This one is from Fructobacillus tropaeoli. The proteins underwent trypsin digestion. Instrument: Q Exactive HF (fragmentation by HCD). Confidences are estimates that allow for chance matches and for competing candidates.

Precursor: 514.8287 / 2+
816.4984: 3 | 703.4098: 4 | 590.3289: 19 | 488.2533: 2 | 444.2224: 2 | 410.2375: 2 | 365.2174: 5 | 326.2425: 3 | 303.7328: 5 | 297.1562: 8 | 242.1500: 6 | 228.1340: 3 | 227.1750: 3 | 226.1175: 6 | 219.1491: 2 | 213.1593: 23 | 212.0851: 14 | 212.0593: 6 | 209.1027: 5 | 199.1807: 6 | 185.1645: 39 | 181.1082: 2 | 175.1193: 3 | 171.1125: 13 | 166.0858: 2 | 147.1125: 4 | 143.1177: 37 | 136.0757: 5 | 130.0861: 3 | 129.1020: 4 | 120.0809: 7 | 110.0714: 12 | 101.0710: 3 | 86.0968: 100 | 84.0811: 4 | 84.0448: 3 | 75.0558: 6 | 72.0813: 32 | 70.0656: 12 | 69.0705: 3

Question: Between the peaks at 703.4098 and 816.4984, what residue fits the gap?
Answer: For a gap of 113.0886, the match is leucine or isoleucine (L/I), with residue mass 113.0841.

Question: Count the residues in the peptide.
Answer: Length: 9 residues.

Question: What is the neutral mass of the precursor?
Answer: The calculation (m/z − 1.00728) × 2 returns 1027.643 Da.

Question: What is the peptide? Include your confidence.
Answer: {"VIILPQAFK": 0.99}

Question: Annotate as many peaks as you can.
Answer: 70.0656 (imm(P)) | 72.0813 (imm(V)) | 84.0448 (imm(Q-NH3)) | 84.0811 (imm(K-NH3)) | 86.0968 (imm(L/I)) | 101.0710 (imm(Q)) | 120.0809 (imm(F)) | 129.1020 (y1-H2O) | 130.0861 (y1-NH3) | 147.1125 (y1) | 185.1645 (a2) | 199.1807 (internal II-CO) | 213.1593 (b2) | 226.1175 (internal PQ) | 227.1750 (internal II) | 297.1562 (internal PQA) | 326.2425 (b3) | 365.2174 (y3) | 410.2375 (internal LPQA) | 444.2224 (internal PQAF) | 590.3289 (y5) | 703.4098 (y6) | 816.4984 (y7)

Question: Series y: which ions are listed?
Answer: y1, y3, y5, y6 and y7.